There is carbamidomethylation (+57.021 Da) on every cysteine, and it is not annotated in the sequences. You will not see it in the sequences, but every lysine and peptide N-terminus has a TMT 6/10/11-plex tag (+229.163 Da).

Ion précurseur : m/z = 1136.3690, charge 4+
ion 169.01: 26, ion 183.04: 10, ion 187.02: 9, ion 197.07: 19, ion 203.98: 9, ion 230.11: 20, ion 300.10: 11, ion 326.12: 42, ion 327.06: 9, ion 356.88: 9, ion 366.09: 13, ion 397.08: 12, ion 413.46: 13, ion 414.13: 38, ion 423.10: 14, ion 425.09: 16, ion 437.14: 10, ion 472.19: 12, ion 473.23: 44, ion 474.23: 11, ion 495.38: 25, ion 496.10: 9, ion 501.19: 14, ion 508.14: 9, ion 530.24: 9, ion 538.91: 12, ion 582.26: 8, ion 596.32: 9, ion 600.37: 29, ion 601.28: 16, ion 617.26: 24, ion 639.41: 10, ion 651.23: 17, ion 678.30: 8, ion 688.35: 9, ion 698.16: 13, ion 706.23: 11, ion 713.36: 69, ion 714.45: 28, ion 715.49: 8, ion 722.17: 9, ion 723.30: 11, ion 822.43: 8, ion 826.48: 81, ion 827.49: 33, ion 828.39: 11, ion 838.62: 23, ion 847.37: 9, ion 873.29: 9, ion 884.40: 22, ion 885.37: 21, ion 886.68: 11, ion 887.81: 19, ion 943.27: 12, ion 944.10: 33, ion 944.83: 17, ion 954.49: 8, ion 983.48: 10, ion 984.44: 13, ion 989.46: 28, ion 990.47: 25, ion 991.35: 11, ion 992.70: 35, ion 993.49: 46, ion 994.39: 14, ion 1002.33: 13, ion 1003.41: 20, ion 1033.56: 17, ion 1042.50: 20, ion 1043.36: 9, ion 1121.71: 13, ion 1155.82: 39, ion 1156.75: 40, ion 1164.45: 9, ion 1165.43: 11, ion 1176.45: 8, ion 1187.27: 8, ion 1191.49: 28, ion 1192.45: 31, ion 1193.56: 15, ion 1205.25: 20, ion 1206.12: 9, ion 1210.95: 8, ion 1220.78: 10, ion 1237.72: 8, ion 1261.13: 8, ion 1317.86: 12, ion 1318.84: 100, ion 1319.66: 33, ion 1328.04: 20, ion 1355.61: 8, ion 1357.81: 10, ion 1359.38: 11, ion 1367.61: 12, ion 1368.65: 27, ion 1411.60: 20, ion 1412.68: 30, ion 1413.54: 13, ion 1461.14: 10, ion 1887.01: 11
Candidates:
#1 LASVLLYSDYGIGEVPVEPLDVPLPSTIRPAS(+79.97)PVAGSPK | 0.80
#2 LASVLLYSDYGIGEVPVEPLDVPLPSTIRPASPVAGS(+79.97)PK | 0.15
From protein: Bifunctional coenzyme A synthase (COASY, Q13057)
Organism: Homo sapiens
Precursor neutral mass: 4541.447 Da
Explained peaks (top candidate): [(473.23, "y2"), (617.26, "y4"), (688.35, "y5"), (884.40, "y7"), (1887.01, "y16"), (944.10, "y16^2+"), (992.70, "y17^2+"), (1318.84, "y23^2+"), (414.13, "b2"), (501.19, "b3"), (600.37, "b4"), (713.36, "b5"), (826.48, "b6"), (989.46, "b7"), (1191.49, "b9"), (678.30, "b10^2+"), (1411.60, "b11"), (639.41, "y11-H3PO4^2+"), (993.49, "y18-H3PO4^2+"), (582.26, "b4-H2O"), (1155.82, "y20^2+ or y21-H3PO4^2+"), (1367.61, "y24^2+ or y25-H3PO4^2+"), (474.23, "y2 isotope"), (714.45, "b5 isotope"), (827.49, "b6 isotope")]

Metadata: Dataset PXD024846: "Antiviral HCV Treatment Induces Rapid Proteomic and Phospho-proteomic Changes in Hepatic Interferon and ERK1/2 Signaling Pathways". This sample is of Homo sapiens origin. Recorded for this sample: material: liver biopsy; clinical group: chronic hepatitis C virus infection; treatment: before and after direct-acting antiviral therapy mixed in TMT plex. Acquired on Orbitrap Fusion. MS2 resolution: low (0.5 m/z tolerance).